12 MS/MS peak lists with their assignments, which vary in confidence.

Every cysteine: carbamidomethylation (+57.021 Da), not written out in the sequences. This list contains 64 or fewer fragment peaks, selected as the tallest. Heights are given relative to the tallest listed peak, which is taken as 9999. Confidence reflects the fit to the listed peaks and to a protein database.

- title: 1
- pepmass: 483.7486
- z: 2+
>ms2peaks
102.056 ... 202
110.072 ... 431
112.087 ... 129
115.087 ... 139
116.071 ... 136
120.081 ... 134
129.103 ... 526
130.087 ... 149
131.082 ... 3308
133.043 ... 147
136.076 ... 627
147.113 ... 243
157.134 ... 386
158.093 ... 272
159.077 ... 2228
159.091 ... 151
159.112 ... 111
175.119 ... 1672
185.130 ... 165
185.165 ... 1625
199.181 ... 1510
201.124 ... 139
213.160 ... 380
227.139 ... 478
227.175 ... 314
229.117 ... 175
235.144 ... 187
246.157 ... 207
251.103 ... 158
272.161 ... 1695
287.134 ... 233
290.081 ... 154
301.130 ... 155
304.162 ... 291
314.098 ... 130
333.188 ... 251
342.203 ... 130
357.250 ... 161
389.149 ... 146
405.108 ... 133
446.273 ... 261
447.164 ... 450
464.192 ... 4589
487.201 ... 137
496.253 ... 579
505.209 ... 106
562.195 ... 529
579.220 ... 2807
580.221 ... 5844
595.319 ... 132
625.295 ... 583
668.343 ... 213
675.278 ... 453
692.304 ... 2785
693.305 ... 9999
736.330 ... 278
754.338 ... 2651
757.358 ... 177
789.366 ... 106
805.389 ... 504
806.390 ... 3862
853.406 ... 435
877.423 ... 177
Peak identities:
m/z 102.056: E immonium
m/z 112.087: R-NH3 immonium
m/z 136.076: Y immonium
m/z 158.093: y1-NH3
m/z 175.119: y1
m/z 185.165: a2
m/z 213.160: b2
m/z 246.157: y2
m/z 333.188: y3
m/z 342.203: b3
m/z 496.253: y4
m/z 625.295: y5
m/z 736.330: y6-H2O
m/z 754.338: y6
m/z 853.406: y7
Leading candidate: LVEEYSAR
Conf.: 99%
Could also be: none found
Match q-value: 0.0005; Protein's organism: Trypanosoma brucei; Measured neutral mass: 965.483 Da

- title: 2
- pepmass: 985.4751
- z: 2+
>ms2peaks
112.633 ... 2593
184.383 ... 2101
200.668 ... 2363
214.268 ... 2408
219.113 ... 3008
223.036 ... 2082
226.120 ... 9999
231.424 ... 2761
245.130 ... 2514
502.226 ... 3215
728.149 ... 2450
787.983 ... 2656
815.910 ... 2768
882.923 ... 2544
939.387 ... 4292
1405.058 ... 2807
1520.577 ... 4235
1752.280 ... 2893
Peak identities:
m/z 219.113: b2
m/z 939.387: y8
Leading candidate: FAVPQFEVLDLCDAMSK
Conf.: 60%
Could also be: none found
Measured neutral mass: 1968.936 Da

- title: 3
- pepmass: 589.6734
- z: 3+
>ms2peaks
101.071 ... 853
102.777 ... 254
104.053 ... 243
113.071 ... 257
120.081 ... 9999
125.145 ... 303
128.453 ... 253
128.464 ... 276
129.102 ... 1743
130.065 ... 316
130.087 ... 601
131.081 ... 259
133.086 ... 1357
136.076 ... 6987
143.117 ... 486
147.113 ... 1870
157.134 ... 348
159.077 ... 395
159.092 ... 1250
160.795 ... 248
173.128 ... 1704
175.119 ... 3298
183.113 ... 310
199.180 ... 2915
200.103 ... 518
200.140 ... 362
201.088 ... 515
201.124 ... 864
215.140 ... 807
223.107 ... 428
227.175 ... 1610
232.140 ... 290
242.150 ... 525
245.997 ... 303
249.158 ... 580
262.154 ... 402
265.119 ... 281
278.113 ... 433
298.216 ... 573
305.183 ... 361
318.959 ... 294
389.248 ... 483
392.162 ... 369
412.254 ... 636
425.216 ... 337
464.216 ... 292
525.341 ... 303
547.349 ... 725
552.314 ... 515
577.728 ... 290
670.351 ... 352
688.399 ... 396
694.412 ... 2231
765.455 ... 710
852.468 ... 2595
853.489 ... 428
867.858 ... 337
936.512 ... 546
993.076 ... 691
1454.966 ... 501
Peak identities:
m/z 101.071: Q immonium
m/z 120.081: F immonium
m/z 129.102: y1-H2O
m/z 130.087: y1-NH3
m/z 131.081: internal SA-CO
m/z 136.076: Y immonium
m/z 147.113: y1
m/z 159.077: internal SA
m/z 173.128: internal LS-CO
m/z 183.113: internal LS-H2O
m/z 199.180: a2
m/z 200.103: internal AQ
m/z 201.124: internal LS
m/z 215.140: y4-NH3²⁺
m/z 227.175: b2
m/z 278.113: internal YN
m/z 298.216: b3
m/z 412.254: internal LAQV
m/z 525.341: b5
m/z 547.349: y5
m/z 688.399: b6
m/z 694.412: y6
m/z 765.455: y7
m/z 852.468: y8
Leading candidate: LLAQVYNLSAFTLSVK
Conf.: 99%
Could also be: none found
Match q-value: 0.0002; Protein's organism: Trypanosoma brucei; Measured neutral mass: 1765.998 Da

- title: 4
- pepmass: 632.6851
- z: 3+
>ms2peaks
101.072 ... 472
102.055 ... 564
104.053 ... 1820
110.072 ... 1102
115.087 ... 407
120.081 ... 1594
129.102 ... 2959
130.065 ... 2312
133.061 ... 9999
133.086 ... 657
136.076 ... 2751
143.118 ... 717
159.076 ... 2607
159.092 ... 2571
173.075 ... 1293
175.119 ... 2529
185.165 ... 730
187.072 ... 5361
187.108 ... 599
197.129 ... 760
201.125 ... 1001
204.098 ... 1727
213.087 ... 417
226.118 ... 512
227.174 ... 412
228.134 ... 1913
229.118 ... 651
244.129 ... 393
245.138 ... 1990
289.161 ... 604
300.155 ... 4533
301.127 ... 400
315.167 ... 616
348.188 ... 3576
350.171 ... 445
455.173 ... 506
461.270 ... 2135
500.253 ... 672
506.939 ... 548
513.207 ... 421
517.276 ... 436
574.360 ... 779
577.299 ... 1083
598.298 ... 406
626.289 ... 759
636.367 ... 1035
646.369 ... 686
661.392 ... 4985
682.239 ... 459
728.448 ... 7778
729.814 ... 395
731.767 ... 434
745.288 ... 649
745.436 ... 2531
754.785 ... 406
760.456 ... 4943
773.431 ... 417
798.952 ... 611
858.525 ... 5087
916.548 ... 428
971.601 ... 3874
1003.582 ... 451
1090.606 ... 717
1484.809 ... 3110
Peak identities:
m/z 104.053: M immonium
m/z 110.072: H immonium
m/z 136.076: Y immonium
m/z 159.076: a2
m/z 175.119: y1
m/z 187.072: b2
m/z 300.155: b3
m/z 513.207: internal PDYH
m/z 626.289: internal PDYHL
m/z 636.367: y10²⁺
m/z 646.369: y5
m/z 745.436: y6
m/z 798.952: y13²⁺
m/z 858.525: y7
m/z 971.601: y8
Leading candidate: DALLPDYHLLVINMLR
Conf.: 99%
Could also be: none found
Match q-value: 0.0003; Protein's organism: Trypanosoma brucei; Measured neutral mass: 1895.033 Da

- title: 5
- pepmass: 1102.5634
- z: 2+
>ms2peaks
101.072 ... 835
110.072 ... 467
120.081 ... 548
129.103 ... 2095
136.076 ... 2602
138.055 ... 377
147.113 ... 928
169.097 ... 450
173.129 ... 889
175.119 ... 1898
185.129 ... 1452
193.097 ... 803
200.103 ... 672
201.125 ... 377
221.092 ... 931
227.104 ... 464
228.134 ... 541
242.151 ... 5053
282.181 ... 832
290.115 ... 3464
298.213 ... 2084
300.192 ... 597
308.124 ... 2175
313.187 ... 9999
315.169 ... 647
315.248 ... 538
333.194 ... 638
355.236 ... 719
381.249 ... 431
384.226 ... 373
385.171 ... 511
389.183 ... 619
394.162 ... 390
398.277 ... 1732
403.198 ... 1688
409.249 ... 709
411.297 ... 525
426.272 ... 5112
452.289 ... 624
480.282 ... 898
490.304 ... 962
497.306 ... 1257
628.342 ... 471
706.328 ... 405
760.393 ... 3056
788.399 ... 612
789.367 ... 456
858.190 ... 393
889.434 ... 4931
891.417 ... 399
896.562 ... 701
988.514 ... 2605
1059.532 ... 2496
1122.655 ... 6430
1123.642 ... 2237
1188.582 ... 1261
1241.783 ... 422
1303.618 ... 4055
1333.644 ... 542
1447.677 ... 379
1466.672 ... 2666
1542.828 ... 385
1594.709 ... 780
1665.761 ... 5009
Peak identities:
m/z 101.072: Q immonium
m/z 136.076: Y immonium
m/z 175.119: y1
m/z 185.129: internal AL
m/z 200.103: internal QA
m/z 242.151: b2
m/z 298.213: internal ALI
m/z 313.187: b3
m/z 398.277: a4
m/z 409.249: b4-NH3
m/z 426.272: b4
m/z 760.393: y7
m/z 789.367: y14-NH3²⁺
m/z 889.434: y8
m/z 988.514: y9
m/z 1059.532: y10
m/z 1188.582: y11
m/z 1303.618: y12
m/z 1466.672: y13
m/z 1594.709: y14
m/z 1665.761: y15
Leading candidate: LQALIAQYDEAVESANAIER
Conf.: 99%
Could also be: none found
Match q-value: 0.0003; Protein's organism: Trypanosoma brucei; Measured neutral mass: 2203.112 Da

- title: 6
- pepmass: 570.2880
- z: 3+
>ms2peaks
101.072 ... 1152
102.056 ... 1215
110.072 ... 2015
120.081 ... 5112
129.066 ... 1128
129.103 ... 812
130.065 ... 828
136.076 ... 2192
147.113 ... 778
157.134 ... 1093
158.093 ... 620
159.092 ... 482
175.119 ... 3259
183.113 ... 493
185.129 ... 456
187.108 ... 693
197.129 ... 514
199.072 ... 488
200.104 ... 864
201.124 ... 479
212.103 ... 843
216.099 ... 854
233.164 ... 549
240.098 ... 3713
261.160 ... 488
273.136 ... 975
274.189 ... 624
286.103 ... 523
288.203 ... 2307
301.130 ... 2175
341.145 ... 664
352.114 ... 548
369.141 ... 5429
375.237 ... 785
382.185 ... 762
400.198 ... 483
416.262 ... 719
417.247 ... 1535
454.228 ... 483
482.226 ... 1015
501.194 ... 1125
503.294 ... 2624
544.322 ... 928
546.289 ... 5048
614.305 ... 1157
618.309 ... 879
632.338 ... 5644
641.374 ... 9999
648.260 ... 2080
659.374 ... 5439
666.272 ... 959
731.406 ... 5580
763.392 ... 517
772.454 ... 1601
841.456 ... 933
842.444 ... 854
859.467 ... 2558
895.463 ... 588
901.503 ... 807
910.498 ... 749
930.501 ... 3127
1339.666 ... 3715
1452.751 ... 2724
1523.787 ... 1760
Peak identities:
m/z 101.072: Q immonium
m/z 102.056: a1
m/z 120.081: F immonium
m/z 158.093: y1-NH3
m/z 175.119: y1
m/z 199.072: b2-H2O
m/z 274.189: y2
m/z 286.103: b3-H2O
m/z 375.237: y3
m/z 501.194: b5-H2O
m/z 503.294: y4
m/z 632.338: y5
m/z 648.260: b6-H2O
m/z 666.272: b6
m/z 731.406: y6
m/z 841.456: y7-H2O
m/z 842.444: y7-NH3
m/z 859.467: y7
m/z 930.501: y8
Leading candidate: ESSSQFLAQVEQTVR
Conf.: 99%
Could also be: none found
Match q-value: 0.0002; Protein's organism: Trypanosoma brucei; Measured neutral mass: 1707.842 Da

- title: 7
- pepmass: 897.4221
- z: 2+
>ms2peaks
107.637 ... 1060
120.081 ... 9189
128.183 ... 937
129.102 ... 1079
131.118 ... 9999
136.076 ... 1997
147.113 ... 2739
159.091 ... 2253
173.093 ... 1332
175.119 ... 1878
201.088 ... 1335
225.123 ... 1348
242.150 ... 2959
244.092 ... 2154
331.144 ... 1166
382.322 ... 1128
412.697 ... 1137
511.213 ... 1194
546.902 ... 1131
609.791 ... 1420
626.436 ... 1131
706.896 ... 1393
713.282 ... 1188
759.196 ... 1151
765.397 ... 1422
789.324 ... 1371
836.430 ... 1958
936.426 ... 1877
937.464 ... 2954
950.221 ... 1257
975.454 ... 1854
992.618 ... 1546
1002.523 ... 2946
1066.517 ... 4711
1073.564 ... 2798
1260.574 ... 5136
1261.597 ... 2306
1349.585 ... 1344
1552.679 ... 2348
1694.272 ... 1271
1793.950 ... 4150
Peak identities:
m/z 129.102: y1-H2O
m/z 147.113: y1
m/z 159.091: W immonium
m/z 225.123: b2-NH3
m/z 242.150: b2
m/z 511.213: b5-NH3
m/z 765.397: y6
m/z 836.430: y7
m/z 937.464: y8
m/z 1002.523: y9-CH4SO
m/z 1066.517: y9
m/z 1073.564: y10-CH4SO
m/z 1552.679: y14
Leading candidate: LQDGNEAETATM[+15.9949]WAIK
Conf.: 90%
Could also be: none found
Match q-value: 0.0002; Protein's organism: Trypanosoma brucei; Measured neutral mass: 1792.830 Da

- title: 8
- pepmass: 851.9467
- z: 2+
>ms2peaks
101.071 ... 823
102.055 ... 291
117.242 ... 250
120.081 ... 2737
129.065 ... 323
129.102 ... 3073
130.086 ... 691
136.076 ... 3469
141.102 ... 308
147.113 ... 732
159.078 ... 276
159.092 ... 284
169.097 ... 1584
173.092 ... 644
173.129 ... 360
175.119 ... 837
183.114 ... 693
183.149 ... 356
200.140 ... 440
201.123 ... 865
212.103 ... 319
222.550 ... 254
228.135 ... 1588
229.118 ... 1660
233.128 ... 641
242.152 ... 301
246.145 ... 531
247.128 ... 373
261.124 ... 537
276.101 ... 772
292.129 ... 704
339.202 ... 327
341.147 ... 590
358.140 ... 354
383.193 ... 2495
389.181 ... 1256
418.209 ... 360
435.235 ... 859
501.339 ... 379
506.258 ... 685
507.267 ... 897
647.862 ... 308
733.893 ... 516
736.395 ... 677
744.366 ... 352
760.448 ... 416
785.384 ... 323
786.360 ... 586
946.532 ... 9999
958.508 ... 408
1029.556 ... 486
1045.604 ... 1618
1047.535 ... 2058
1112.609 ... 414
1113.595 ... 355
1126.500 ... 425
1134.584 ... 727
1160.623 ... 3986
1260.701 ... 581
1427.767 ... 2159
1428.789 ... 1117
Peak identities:
m/z 101.071: a2
m/z 129.065: b2
m/z 136.076: Y immonium
m/z 141.102: internal PA-CO
m/z 169.097: internal PA
m/z 173.129: internal IS-CO
m/z 175.119: y1
m/z 183.114: internal IS-H2O
m/z 201.123: internal IS
m/z 212.103: b3-CH4SO
m/z 233.128: internal PY-CO
m/z 261.124: internal PY
m/z 276.101: b3
m/z 383.193: internal PAVD
m/z 418.209: y3-NH3
m/z 435.235: y3
m/z 736.395: y6
m/z 946.532: y8
m/z 1045.604: y9
m/z 1160.623: y10
m/z 1427.767: y13
Leading candidate: AGM[+15.9949]PAVDVPISTLPYR
Conf.: 99%
Could also be: none found
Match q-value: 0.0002; Protein's organism: Trypanosoma brucei; Measured neutral mass: 1701.879 Da

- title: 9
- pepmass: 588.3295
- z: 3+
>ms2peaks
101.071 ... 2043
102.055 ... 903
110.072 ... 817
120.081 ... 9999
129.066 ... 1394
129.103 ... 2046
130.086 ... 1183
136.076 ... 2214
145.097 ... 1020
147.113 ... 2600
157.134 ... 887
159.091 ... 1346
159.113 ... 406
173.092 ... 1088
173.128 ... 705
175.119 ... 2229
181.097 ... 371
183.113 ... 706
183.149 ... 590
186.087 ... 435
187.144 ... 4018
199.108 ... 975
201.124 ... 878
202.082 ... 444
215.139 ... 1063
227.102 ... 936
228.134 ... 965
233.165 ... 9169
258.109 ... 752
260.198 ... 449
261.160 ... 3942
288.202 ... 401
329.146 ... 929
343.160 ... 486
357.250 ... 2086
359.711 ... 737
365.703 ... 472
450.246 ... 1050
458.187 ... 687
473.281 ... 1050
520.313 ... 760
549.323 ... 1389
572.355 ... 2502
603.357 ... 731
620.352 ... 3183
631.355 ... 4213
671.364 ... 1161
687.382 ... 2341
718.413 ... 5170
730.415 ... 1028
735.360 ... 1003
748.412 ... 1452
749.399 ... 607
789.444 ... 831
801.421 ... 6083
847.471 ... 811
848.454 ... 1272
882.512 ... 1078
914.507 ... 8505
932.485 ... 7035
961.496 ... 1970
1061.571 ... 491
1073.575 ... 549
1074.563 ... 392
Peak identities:
m/z 102.055: E immonium
m/z 120.081: b2-NH3²⁺
m/z 129.103: y1-H2O
m/z 130.086: y1-NH3
m/z 136.076: Y immonium
m/z 147.113: y1
m/z 260.198: y2
m/z 357.250: y3
m/z 359.711: y6²⁺
m/z 520.313: y4
m/z 603.357: a5
m/z 631.355: b5
m/z 718.413: y6
m/z 932.485: b8
Leading candidate: VREFVVSDIPTYPIK
Conf.: 99%
Could also be: none found
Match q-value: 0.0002; Protein's organism: Trypanosoma brucei; Measured neutral mass: 1761.967 Da

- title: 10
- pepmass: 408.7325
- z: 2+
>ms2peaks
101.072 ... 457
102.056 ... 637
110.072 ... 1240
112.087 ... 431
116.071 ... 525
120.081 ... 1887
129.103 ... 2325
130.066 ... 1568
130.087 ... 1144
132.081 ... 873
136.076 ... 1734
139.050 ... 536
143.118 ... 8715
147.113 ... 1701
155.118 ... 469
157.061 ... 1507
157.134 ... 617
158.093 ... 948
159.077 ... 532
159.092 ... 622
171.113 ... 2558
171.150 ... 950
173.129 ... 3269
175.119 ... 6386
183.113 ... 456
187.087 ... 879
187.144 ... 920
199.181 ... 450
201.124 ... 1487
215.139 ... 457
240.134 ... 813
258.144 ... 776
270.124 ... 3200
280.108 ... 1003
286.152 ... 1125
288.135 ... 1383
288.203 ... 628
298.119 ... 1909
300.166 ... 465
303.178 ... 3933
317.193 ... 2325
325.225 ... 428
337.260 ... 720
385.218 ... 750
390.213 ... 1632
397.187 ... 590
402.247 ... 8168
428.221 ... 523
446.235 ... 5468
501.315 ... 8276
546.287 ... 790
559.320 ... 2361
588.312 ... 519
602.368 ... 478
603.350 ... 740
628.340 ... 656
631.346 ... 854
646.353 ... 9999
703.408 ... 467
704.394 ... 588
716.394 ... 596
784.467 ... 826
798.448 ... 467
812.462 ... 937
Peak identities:
m/z 102.056: E immonium
m/z 112.087: R-NH3 immonium
m/z 143.118: a2
m/z 158.093: y1-NH3
m/z 171.113: b2
m/z 175.119: y1
m/z 240.134: b3-H2O
m/z 258.144: b3
m/z 300.166: y3-NH3
m/z 317.193: y3
m/z 428.221: y4-H2O
m/z 446.235: y4
m/z 559.320: y5
m/z 628.340: y6-H2O
m/z 646.353: y6
Leading candidate: GLSLEAAR
Conf.: 99%
Could also be: none found
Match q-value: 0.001; Protein's organism: Trypanosoma brucei; Measured neutral mass: 815.450 Da

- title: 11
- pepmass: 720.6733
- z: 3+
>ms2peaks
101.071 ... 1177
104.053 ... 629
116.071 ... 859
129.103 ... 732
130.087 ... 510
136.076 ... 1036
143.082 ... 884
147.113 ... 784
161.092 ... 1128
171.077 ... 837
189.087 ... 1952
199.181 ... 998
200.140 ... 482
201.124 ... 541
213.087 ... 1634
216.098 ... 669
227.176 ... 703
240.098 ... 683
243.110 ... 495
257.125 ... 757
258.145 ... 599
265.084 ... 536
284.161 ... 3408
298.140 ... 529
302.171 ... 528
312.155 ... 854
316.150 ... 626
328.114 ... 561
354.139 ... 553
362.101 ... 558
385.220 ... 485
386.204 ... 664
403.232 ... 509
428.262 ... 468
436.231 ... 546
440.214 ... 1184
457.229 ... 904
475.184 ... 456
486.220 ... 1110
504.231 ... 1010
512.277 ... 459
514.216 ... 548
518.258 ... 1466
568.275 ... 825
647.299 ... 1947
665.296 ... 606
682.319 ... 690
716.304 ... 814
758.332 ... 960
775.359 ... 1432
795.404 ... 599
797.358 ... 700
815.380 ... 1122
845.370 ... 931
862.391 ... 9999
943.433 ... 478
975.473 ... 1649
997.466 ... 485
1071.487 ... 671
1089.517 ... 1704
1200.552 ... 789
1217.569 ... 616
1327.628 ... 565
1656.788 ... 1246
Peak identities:
m/z 101.071: Q immonium
m/z 129.103: y1-H2O
m/z 130.087: y1-NH3
m/z 147.113: y1
m/z 161.092: a2
m/z 171.077: b2-H2O
m/z 189.087: b2
m/z 201.124: internal LS
m/z 213.087: internal DP
m/z 216.098: internal SQ
m/z 243.110: internal QN
m/z 257.125: internal QQ
m/z 258.145: y2-NH3
m/z 284.161: b3-H2O
m/z 298.140: internal LSD-H2O
m/z 302.171: b3
m/z 312.155: internal PDV
m/z 316.150: internal LSD
m/z 328.114: internal DPD
m/z 385.220: y3-H2O
m/z 386.204: y3-NH3
m/z 403.232: y3
m/z 440.214: internal PDVQ
m/z 486.220: b5-H2O
m/z 504.231: b5
m/z 518.258: y4
m/z 568.275: internal PDVQQ
m/z 647.299: y5
m/z 682.319: internal PDVQQN
m/z 716.304: b7
m/z 758.332: y6-NH3
m/z 775.359: y6
m/z 797.358: b8-H2O
m/z 815.380: b8
m/z 845.370: y7-NH3
m/z 862.391: y7
m/z 943.433: b9
m/z 975.473: y8
m/z 1071.487: b10
m/z 1089.517: y9
m/z 1200.552: y10-NH3
m/z 1217.569: y10
m/z 1327.628: y11-H2O
m/z 1656.788: y14
Leading candidate: STLSDPDVQQNISQEDQQK
Conf.: 99%
Could also be: none found
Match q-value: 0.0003; Protein's organism: Trypanosoma brucei; Measured neutral mass: 2158.998 Da

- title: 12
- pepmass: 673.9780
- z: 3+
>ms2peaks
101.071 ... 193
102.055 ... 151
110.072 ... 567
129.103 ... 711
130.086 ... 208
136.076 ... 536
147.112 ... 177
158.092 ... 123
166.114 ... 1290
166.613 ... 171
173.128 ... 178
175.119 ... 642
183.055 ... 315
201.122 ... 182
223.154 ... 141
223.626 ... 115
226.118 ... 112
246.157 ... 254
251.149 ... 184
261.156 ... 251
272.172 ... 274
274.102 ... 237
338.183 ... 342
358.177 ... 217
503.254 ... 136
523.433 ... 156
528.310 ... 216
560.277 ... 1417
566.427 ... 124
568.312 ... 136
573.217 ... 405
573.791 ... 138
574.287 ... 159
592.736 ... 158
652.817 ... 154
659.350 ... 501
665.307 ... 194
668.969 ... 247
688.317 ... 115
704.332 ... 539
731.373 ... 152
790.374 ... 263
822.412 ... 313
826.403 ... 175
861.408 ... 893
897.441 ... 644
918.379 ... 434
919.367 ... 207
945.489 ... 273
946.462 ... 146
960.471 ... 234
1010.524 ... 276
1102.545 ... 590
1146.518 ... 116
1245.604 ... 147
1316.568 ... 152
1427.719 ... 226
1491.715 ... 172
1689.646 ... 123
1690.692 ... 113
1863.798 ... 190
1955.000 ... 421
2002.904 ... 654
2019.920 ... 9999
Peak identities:
m/z 102.055: E immonium
m/z 158.092: y1-NH3
m/z 166.114: y2²⁺
m/z 166.613: y2²⁺ isotope
m/z 175.119: y1
m/z 223.626: y3²⁺
m/z 688.317: b6
m/z 704.332: y5
m/z 918.379: b8
m/z 1102.545: y9
m/z 1863.798: y16
m/z 2019.920: precursor
Leading candidate: RSESVEDDVALDEEDRR
Conf.: 90%
Could also be: none found
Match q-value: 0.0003; Protein's organism: Trypanosoma brucei; Measured neutral mass: 2018.912 Da

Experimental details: The sample under study is from Trypanosoma brucei. The proteins underwent trypsin digestion. Instrument | Q Exactive. Fragment m/z values are singly charged equivalents where a charge could be assigned, and as recorded otherwise.